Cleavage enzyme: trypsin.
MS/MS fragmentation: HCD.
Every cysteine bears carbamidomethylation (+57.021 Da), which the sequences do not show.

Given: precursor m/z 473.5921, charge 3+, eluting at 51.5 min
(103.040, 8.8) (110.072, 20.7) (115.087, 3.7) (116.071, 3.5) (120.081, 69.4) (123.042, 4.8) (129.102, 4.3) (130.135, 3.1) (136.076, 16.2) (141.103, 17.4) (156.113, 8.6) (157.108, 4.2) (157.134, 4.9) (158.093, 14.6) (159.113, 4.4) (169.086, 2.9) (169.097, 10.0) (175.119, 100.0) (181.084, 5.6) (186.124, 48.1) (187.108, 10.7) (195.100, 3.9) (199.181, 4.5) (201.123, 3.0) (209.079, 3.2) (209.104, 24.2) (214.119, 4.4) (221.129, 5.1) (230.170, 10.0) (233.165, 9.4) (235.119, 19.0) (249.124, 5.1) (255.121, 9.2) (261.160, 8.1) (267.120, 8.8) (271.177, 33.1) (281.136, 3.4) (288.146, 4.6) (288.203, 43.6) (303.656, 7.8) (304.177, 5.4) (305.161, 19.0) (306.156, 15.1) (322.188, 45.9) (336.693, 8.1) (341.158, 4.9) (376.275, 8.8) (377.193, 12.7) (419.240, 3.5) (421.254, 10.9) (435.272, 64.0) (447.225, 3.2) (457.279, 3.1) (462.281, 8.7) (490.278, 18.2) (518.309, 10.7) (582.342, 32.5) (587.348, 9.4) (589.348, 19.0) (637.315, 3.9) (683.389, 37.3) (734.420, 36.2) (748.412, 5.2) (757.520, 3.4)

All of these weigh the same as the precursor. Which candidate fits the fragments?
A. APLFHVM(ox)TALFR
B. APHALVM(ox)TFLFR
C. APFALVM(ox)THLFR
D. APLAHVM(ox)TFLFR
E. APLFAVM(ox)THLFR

B, peptide APHALVM(ox)TFLFR.

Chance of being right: 99%
Assigned peaks:
110.072,Imm-H
120.081,Imm-F
141.103,a2
157.108,y1-H2O
158.093,y1-NH3
169.097,b2
175.119,y1
209.104,HA internal
221.129,TF-CO internal
233.165,FL-CO internal
235.119,PH internal
249.124,TF internal
261.160,FL internal
288.146,b3-H2O
304.177,y2-H2O
305.161,y2-NH3
306.156,b3
322.188,y2
377.193,b4
419.240,PHAL internal
421.254,HALV internal
435.272,y3
462.281,a5
490.278,b5
518.309,PHALV internal
582.342,y4
589.348,b6
683.389,y5